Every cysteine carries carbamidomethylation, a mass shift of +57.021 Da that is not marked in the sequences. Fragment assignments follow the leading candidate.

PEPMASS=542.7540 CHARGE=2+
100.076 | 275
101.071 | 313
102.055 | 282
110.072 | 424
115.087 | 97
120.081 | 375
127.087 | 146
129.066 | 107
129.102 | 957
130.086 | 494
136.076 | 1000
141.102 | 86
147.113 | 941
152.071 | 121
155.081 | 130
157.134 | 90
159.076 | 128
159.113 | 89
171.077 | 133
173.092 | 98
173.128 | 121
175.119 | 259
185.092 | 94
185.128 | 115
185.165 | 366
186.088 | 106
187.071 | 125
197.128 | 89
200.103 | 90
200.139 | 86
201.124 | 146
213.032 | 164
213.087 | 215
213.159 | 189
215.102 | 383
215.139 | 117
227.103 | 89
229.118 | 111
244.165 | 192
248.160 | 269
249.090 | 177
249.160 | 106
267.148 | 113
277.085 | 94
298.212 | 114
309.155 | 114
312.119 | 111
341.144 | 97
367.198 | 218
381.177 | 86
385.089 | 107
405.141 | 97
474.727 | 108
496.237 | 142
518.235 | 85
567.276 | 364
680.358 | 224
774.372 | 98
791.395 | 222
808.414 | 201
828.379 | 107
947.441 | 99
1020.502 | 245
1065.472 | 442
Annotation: y1 147.113, y3 367.198, y4 496.237, y5 567.276, y6 680.358, y7 808.414, b2 277.085, b3 405.141, b4 518.235, y1-H2O 129.102, y1-NH3 130.086, y7-NH3 791.395, b2-CH4SO 213.087, b3-CH4SO 341.144, a2 249.090, immonium Q 101.071, immonium E 102.055, immonium Y 136.076
Suggested sequence: M(+15.99)EQLAEGYK (99%)
Calculated mass: 1083.4907 Da
Bond coverage: 6 of 8
Taxon: Danio rerio

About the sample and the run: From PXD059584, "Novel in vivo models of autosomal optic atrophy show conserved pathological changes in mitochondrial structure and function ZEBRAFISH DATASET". The sample is from Danio rerio. The sample: material: larval heads. Proteolysis: trypsin. The instrument was Q Exactive. Note that fragments of known charge are reported as if singly charged.